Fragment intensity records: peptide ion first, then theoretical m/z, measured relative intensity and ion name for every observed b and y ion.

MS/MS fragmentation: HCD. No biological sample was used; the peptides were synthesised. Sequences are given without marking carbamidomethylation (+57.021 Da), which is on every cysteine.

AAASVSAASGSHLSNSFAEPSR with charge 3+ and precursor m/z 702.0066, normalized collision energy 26
852.900  100 y(17)(2+); 945.951  32 y(19)(2+); 773.866  29 y(15)(2+); 809.384  28 y(16)(2+); 981.469  27 y(20)(2+); 902.435  24 y(18)(2+); 143.081  17 b(2); 738.347  15 y(14)(2+);
214.119  10 b(3); 359.204  9 y(3); 301.151  8 b(4); 694.831  8 y(13)(2+); 994.459  8 y(9); 559.283  7 y(5); 400.219  5 b(5); 488.246  4 y(4);
706.352  4 y(6); 1107.543  4 y(10); 622.805  3 y(11)(2+); 907.427  3 y(8); 487.251  2 b(6); 666.321  2 y(12)(2+); 793.384  2 y(7); 1244.602  2 y(11);
1331.634  1 y(12)

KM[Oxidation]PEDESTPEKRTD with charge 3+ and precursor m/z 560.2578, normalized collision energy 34
702.318  100 y(12)(2+); 373.190  69 b(3); 745.384  56 y(6); 276.138  16 b(2); 519.289  14 y(4); 775.836  13 y(13)(2+); 531.757  9 y(9)(2+); 423.719  7 y(7)(2+);
467.235  7 y(8)(2+); 617.260  7 b(5); 648.331  7 y(5); 589.270  6 y(10)(2+); 653.792  5 y(11)(2+); 833.335  5 b(7); 391.194  4 y(3); 644.790  4 b(11)(2+);
846.432  4 y(7); 933.464  4 y(8); 934.382  3 b(8); 260.148  2 y(4)(2+); 502.233  2 b(4); 1177.533  2 y(10); 373.655  1 b(6)(2+); 417.171  1 b(7)(2+);
1062.506  1 y(9)

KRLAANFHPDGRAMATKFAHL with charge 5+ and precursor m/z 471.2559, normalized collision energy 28
401.554  100 y(11)(3+); 472.247  78 y(13)(3+); 575.809  47 b(10)(2+); 469.770  42 b(8)(2+); 132.102  33 y(1); 487.266  29 y(4); 269.161  17 y(2); 579.970  17 b(16)(3+);
707.867  14 y(13)(2+); 517.933  13 y(14)(3+); 340.198  10 y(3); 546.288  10 b(15)(3+); 244.137  7 y(4)(2+); 601.827  6 y(11)(2+); 801.473  6 b(7); 401.240  5 b(7)(2+);
622.669  5 b(17)(3+); 654.405  5 b(6); 308.184  4 y(5)(2+); 495.265  4 y(9)(2+); 615.361  4 y(5); 313.515  3 b(8)(3+); 522.609  3 b(14)(3+); 604.970  3 y(16)(3+);
628.649  3 y(17)(3+); 652.328  3 y(18)(3+); 270.684  2 b(5)(2+); 327.706  2 b(6)(2+); 540.362  2 b(5); 566.956  2 y(15)(3+); 358.708  1 y(6)(2+); 469.325  1 b(4)

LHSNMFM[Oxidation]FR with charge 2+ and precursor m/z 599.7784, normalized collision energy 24
948.407  100 y(7); 251.150  84 b(2); 543.236  69 y(8)(2+); 861.375  16 y(6); 338.182  9 b(3); 616.291  8 y(4); 747.332  5 y(5); 583.266  4 b(5);
175.119  2 y(1); 322.187  2 y(2); 452.225  2 b(4); 469.223  2 y(3); 730.334  2 b(6); 877.370  2 b(7); 1024.438  1 b(8); 1085.466  1 y(8)

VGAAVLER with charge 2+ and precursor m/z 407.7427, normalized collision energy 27
715.410  100 y(7); 516.314  42 y(4); 587.351  42 y(5); 157.097  37 b(2); 658.388  37 y(6); 417.246  34 y(3); 228.134  22 b(3); 299.171  14 b(4);
175.119  8 y(1); 304.162  6 y(2); 258.661  3 y(4)(2+); 294.179  2 y(5)(2+); 329.698  2 y(6)(2+); 398.240  2 b(5)

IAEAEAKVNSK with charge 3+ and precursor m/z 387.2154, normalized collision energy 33
147.113  100 y(1); 447.256  78 y(4); 646.388  78 y(6); 846.468  78 y(8); 348.188  57 y(3); 775.431  49 y(7); 423.738  45 y(8)(2+); 523.777  42 y(10)(2+);
575.351  38 y(5); 185.128  32 b(2); 234.145  30 y(2); 323.698  25 y(6)(2+); 488.259  19 y(9)(2+)

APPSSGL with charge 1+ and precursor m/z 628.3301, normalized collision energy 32
460.240  100 y(5); 557.293  79 y(6); 169.097  41 b(2); 353.182  16 b(4); 266.150  11 b(3); 440.214  10 b(5); 363.187  8 y(4); 276.155  7 y(3)

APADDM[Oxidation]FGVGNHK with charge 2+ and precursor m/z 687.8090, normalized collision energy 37
169.097  100 b(2); 611.326  62 y(6); 455.236  58 y(4); 758.394  44 y(7); 284.172  39 y(2); 652.290  31 y(12)(2+); 1206.521  23 y(11); 147.113  19 y(1);
355.161  19 b(4); 554.305  18 y(5); 398.215  17 y(3); 240.134  15 b(3); 1020.457  15 y(9); 905.430  13 y(8); 470.188  11 b(5); 1135.484  11 y(10);
617.224  5 b(6); 603.764  3 y(11)(2+)

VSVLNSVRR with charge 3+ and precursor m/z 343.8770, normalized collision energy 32
465.778  100 y(8)(2+); 175.119  76 y(1); 372.727  52 y(6)(2+); 187.108  41 b(2); 422.262  39 y(7)(2+); 631.363  20 y(5); 744.448  14 y(6); 316.185  13 y(5)(2+);
517.320  8 y(4); 259.164  4 y(4)(2+); 430.288  3 y(3)

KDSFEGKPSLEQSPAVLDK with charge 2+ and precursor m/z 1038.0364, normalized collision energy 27
1283.684  100 y(12); 792.389  81 b(7); 964.984  50 b(18)(2+); 642.382  31 y(6); 375.224  25 y(3); 916.475  25 y(17)(2+); 973.989  25 y(18)(2+); 607.272  19 b(5);
729.414  19 y(7); 907.470  19 b(17)(2+); 1433.691  19 b(13); 1468.801  19 y(14); 262.140  12 y(2); 474.292  12 y(4); 801.394  12 b(15)(2+); 850.928  12 b(16)(2+);
1700.849  12 b(16); 664.294  6 b(6); 857.473  6 y(8); 1218.600  6 b(11); 1346.659  6 b(12)

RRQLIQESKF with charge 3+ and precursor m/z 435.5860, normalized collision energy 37
462.772  100 b(7)(2+); 166.086  83 y(1); 398.251  73 b(6)(2+); 570.336  51 b(9)(2+); 506.288  37 b(8)(2+); 334.222  31 b(5)(2+); 277.680  17 b(4)(2+); 667.436  10 b(5);
221.138  9 b(3)(2+); 313.210  8 b(2); 157.108  7 b(2)(2+); 294.181  7 y(2); 924.537  6 b(7); 381.213  5 y(3); 795.495  5 b(6); 554.352  4 b(4);
441.268  3 b(3); 1011.569  3 b(8); 510.256  2 y(4)